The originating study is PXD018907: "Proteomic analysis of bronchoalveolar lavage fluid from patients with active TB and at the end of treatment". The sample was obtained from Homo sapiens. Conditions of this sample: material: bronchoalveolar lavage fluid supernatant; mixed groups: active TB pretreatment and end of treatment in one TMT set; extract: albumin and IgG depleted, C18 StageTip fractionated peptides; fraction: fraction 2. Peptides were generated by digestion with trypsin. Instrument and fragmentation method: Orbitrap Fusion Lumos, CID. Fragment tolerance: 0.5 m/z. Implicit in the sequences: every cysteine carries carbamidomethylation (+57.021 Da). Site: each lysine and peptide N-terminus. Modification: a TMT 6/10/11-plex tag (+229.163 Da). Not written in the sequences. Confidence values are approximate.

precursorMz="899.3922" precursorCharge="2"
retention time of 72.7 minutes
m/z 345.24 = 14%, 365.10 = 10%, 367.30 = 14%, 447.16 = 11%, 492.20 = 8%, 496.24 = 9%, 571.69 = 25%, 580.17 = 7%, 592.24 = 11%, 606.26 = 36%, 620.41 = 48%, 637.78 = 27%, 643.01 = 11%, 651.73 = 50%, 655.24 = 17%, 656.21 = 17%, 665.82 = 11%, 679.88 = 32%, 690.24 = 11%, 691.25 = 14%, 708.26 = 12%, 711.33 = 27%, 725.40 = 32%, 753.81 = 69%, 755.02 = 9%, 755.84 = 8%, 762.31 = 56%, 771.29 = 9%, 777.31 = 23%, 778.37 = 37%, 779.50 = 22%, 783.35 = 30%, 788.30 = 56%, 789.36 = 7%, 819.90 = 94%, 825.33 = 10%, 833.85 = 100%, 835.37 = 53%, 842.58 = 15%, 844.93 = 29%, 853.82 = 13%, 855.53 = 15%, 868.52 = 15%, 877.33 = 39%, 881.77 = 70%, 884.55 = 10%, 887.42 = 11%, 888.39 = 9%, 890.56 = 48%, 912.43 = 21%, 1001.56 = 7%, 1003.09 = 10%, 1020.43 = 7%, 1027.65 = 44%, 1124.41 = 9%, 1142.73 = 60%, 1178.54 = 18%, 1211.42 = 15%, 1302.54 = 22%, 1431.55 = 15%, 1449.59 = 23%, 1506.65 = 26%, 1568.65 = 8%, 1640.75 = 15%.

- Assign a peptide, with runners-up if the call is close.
  HGPVYEDDCFGCL, 0.99

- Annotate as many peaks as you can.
  367.30: b1, 496.24: y4, 620.41: b4, 651.73: b9 2+, 725.40: b10 2+, 753.81: b11 2+, 771.29: y6, 783.35: b5, 833.85: b12 2+, 884.55: a6, 890.56: precursor-H2O 2+, 912.43: b6, 1027.65: b7, 1124.41: b8-H2O, 1142.73: b8, 1178.54: y9, 1302.54: b9, 1431.55: y12, 1449.59: b10, 1506.65: b11

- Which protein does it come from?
  Acylamino-acid-releasing enzyme (APEH, P13798), residues 141 to 153.

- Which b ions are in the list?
  b1, b4, b5, b6, b7, b8, b9, b10, b11 and b12.